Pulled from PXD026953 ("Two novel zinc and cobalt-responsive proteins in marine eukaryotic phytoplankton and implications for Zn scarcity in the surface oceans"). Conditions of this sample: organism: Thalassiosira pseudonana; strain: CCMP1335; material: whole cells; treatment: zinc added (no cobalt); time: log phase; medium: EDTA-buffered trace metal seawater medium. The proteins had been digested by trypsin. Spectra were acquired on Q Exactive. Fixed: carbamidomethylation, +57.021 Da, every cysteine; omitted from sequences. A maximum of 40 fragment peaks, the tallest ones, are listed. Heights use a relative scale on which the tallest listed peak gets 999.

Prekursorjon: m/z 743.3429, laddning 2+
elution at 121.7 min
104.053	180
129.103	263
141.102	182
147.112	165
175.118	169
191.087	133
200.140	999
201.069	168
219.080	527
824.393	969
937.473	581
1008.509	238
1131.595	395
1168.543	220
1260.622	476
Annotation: y7 = 824.393; y8 = 937.473; b2 = 219.080; y9 = 1008.509; y10 = 1168.543; imm M = 104.053; y1 = 175.118; b2-H2O = 201.069; a2 = 191.087
Top candidate: MSVCAISFTENAR [99%]
Modified residues: only the fixed ones; Elemental formula: C61H100N18O21S2; Calculated monoisotopic mass: 1484.6752 Da; Error: -2.6 ppm; Share of listed intensity explained: 56%; Bonds covered: 6 of 12; Observed mass: 1484.671 Da